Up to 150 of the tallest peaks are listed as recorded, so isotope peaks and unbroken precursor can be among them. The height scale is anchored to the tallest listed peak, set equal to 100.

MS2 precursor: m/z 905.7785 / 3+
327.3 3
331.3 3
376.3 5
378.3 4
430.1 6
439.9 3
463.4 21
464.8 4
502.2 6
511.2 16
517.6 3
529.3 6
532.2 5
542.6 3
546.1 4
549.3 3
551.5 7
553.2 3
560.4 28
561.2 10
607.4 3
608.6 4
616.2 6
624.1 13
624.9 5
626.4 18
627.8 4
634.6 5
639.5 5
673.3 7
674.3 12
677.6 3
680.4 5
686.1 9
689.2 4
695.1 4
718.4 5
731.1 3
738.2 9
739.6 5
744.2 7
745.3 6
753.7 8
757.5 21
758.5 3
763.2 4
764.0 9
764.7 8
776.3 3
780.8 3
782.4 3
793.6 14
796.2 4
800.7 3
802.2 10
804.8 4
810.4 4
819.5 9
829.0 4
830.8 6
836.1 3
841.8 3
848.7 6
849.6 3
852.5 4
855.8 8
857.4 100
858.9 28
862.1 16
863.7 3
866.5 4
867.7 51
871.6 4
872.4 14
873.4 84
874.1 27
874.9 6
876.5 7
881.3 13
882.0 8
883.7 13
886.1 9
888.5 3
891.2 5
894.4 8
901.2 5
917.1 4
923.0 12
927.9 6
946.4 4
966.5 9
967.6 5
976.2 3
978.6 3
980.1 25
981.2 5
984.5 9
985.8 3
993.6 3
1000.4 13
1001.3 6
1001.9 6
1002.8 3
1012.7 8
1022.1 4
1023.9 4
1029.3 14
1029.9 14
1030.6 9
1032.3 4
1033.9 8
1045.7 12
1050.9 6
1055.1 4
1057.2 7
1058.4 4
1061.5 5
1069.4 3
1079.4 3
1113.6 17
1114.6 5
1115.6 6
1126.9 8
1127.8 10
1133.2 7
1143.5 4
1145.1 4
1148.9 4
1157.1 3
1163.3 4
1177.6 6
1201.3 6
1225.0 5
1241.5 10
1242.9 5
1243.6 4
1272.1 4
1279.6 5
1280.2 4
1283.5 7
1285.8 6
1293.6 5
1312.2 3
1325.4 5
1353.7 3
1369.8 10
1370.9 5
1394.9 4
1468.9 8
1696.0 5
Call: [+229.1629]-SSSS[+79.9663]PQHLNVQQLQDMYSK[+229.1629]
Conf.: about even, 60%
Also possible: [+229.1629]-SSS[+79.9663]SPQHLNVQQLQDMYSK[+229.1629] (less likely, 15%); [+229.1629]-SS[+79.9663]SSPQHLNVQQLQDMYSK[+229.1629] (less likely, 15%); [+229.1629]-S[+79.9663]SSSPQHLNVQQLQDMYSK[+229.1629] (less likely, 10%)
Same sequence; the site is what is uncertain.
From protein: Potassium voltage-gated channel subfamily B member 1 (Kcnb1, Q03717); Species: Mus musculus; Measured neutral mass: 2714.314 Da
What each peak is for the leading candidate:
873.4,precursor-H3PO4+++
560.4,b(4)-H3PO4+
858.9,b(13)++
980.1,b(15)++
757.5,y(4)+
463.4,y(2)+
626.4,y(3)+
1113.6,y(7)+
511.2,b(7)++
872.4,y(5)+
1029.9,y(15)++
1000.4,y(6)+
674.3,b(10)++
1045.7,b(16)++
1369.8,y(9)+
1241.5,y(8)+
802.2,b(12)++
738.2,b(11)++
1126.9,b(17)++
1468.9,y(10)+
1001.3,y(6)+ M+1
1696.0,y(12)+
1370.9,y(9)+ M+1
1114.6,y(7)+ M+1
758.5,y(4)+ M+1

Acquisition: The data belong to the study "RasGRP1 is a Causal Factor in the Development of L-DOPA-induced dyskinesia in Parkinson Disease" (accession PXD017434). The origin of the sample is Mus musculus. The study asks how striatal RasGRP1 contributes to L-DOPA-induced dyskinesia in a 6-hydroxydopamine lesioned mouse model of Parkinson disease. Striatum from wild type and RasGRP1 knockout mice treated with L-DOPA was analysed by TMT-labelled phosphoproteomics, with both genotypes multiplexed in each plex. Conditions of this sample: material: striatum; treatment: L-DOPA; extract: phosphopeptide enrichment (Fe-NTA). The protease used was trypsin. Instrument: Orbitrap Fusion; fragmentation: CID. Fragment m/z values are accurate only to about 0.5.